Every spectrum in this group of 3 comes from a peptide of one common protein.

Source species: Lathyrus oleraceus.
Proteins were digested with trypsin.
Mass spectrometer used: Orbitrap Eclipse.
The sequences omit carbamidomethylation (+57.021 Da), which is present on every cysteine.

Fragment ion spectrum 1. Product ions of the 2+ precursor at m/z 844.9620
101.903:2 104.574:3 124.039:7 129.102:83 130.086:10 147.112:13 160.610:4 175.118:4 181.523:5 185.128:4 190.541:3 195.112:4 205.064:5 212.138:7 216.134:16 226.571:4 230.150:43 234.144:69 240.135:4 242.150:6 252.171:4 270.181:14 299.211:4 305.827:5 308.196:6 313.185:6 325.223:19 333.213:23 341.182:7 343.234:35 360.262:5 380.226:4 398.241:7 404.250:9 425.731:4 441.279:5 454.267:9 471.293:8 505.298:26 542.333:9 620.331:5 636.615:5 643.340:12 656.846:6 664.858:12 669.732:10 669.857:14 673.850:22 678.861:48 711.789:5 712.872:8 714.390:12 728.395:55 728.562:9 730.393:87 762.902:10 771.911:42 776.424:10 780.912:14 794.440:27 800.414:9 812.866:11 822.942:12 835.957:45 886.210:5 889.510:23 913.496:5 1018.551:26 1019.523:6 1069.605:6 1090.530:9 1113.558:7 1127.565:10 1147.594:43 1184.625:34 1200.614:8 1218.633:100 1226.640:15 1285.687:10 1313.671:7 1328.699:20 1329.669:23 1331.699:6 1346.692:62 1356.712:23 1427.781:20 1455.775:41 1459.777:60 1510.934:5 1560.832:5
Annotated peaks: 147.112 = y1 +K | 234.144 = y2 +S | 333.213 = y3 +V | 404.250 = y4 +A | 505.298 = y5 +T | 620.331 = y6 +D | 776.424 = y7 +R | 889.510 = y8 +L | 1018.551 = y9 +E | 1147.594 = y10 +E | 1218.633 = y11 +A | 1346.692 = y12 +Q | 673.850 = y12^2+ | 1459.777 = y13 +L | 730.393 = y13^2+ | 794.440 = y14^2+ +K | 230.150 = b2 +TK | 343.234 = b3 +L | 471.293 = b4 +Q | 542.333 = b5 +A | 800.414 = b7 +EE | 913.496 = b8 +L | 1069.605 = b9 +R | 1184.625 = b10 +D | 1285.687 = b11 +T | 643.340 = b11^2+ | 1356.712 = b12 +A | 678.861 = b12^2+ | 1455.775 = b13 +V | 728.395 = b13^2+ | 771.911 = b14^2+ +S | 129.102 = y1-18 | 130.086 = y1-17 | 216.134 = y2-18 | 1200.614 = y11-18 | 1329.669 = y12-17 | 212.138 = b2-18 | 325.223 = b3-18 | 454.267 = b4-17 | 669.857 = b12-18^2+ | 762.902 = b14-18^2+ | 1427.781 = a13 | 835.957 = parent-18^2+ | 242.150 = int(LQ) | 313.185 = int(LQA) | 441.279 = int(KLQA)
Peptide candidates:
1) TKLQAEELRDTAVSK (99%)

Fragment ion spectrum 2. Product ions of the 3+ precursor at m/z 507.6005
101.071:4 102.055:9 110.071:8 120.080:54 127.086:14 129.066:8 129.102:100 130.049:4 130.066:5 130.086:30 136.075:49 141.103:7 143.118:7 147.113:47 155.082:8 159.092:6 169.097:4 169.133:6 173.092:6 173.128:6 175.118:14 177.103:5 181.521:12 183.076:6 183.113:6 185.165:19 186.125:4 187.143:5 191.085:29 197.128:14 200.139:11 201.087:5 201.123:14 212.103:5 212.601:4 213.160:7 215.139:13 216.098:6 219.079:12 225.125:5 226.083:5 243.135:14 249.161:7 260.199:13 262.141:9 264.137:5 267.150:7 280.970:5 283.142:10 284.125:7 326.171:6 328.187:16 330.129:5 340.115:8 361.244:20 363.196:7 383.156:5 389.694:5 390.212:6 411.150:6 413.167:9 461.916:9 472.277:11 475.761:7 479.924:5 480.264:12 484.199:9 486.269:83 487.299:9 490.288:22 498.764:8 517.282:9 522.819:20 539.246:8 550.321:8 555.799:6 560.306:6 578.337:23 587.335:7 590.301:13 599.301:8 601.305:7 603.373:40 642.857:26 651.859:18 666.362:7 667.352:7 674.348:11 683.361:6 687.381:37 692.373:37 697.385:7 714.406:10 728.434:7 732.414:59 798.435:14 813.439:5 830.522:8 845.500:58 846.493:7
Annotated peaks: 147.113 = y1 +K | 260.199 = y2 +L | 361.244 = y3 +T | 490.288 = y4 +E | 603.373 = y5 +L | 732.414 = y6 +E | 845.500 = y7 +L | 487.299 = y8^2+ +K | 522.819 = y9^2+ +A | 587.335 = y10^2+ +E | 651.859 = y11^2+ +E | 687.381 = y12^2+ +A | 219.079 = b2 +M[Oxidation]A | 129.102 = y1-18 | 130.086 = y1-17 | 472.277 = y4-18 | 714.406 = y6-18 | 578.337 = y10-18^2+ | 642.857 = y11-18^2+ | 155.082 = b2-64 | 284.125 = b3-64 | 413.167 = b4-64 | 191.085 = a2 | 486.269 = parent-64^3+ | 330.129 = int(AEE) | 102.055 = immonium E
Peptide candidates:
1) M[Oxidation]AEEAKLELETLK (99%)

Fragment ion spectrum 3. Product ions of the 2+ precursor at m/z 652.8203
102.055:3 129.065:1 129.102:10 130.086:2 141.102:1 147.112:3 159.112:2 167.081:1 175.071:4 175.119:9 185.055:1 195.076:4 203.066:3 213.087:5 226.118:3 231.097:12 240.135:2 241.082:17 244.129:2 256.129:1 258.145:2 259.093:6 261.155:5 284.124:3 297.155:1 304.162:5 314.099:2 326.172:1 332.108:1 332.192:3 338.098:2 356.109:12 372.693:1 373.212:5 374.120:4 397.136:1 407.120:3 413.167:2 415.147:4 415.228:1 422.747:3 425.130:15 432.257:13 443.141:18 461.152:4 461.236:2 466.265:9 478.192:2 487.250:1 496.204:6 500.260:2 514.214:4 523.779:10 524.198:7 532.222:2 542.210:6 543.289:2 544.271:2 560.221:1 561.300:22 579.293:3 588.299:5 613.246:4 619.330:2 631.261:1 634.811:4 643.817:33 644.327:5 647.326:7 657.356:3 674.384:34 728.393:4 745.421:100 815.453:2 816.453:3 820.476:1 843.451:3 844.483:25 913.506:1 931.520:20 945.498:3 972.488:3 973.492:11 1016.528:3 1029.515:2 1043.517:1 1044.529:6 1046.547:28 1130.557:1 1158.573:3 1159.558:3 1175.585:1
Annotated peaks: 175.119 = y1 +R | 304.162 = y2 +E | 432.257 = y3 +K | 561.300 = y4 +E | 674.384 = y5 +L | 745.421 = y6 +A | 373.212 = y6^2+ | 844.483 = y7 +V | 422.747 = y7^2+ | 931.520 = y8 +S | 466.265 = y8^2+ | 1046.547 = y9 +D | 523.779 = y9^2+ | 1175.585 = y10 +E | 588.299 = y10^2+ | 259.093 = b2 +EE | 374.120 = b3 +D | 461.152 = b4 +S | 560.221 = b5 +V | 631.261 = b6 +A | 415.228 = y3-17 | 543.289 = y4-18 | 544.271 = y4-17 | 657.356 = y5-17 | 728.393 = y6-17 | 913.506 = y8-18 | 1029.515 = y9-17 | 1158.573 = y10-17 | 579.293 = y10-18^2+ | 241.082 = b2-18 | 356.109 = b3-18 | 443.141 = b4-18 | 542.210 = b5-18 | 613.246 = b6-18 | 102.055 = a1 | 231.097 = a2 | 532.222 = a5 | 643.817 = parent-18^2+ | 175.071 = int(DS-28) | 185.055 = int(DS-18) | 203.066 = int(DS) | 240.135 = int(EK-18) | 258.145 = int(EK) | 314.099 = int(EDS-18) | 332.108 = int(EDS)
Peptide candidates:
1) EEDSVALEKER (99%)

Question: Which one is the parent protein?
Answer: SLH domain-containing protein (KIW84_012805, A0A9D5BIE7, Pisum sativum).

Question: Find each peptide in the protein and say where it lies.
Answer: MAEEAKLELETLK (718-730), EEDSVALEKER (734-744), TKLQAEELRDTAVSK (922-936).

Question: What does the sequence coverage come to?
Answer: 39 of its 983 residues (4%).